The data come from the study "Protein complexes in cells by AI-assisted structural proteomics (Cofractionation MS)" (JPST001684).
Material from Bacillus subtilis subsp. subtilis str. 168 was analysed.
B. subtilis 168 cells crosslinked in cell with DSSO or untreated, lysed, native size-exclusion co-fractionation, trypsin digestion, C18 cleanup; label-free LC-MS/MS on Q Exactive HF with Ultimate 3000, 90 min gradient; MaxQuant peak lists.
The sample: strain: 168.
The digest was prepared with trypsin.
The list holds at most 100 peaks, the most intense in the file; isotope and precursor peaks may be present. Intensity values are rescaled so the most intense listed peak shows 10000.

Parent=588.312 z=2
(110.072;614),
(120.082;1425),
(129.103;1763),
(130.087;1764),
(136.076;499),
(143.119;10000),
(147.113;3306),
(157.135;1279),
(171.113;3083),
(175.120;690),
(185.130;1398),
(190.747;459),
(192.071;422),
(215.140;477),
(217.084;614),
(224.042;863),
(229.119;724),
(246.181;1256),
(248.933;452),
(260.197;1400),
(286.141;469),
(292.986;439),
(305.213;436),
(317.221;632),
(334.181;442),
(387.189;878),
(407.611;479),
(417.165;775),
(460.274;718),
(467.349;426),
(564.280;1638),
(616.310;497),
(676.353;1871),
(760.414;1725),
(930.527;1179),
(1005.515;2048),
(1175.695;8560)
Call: GIDTITDAEIK
How sure: near certain, 99%
Matched intensity: 54%
Backbone bonds with an ion: 7 of 10
Source protein: Uncharacterized protein YqaP (yqaP, P45913)
Protein positions: 227-237
Peak annotations: 143.119: a2 | 147.113: y1 | 171.113: b2 | 1005.515: y9 | 676.353: y6 | 130.087: y1-17 | 129.103: y1-18 | 260.197: y2 | 387.189: b4 | 417.165: internal TDAE | 229.119: internal ID | 460.274: y4 | 217.084: internal DT | 215.140: internal TI | 286.141: b3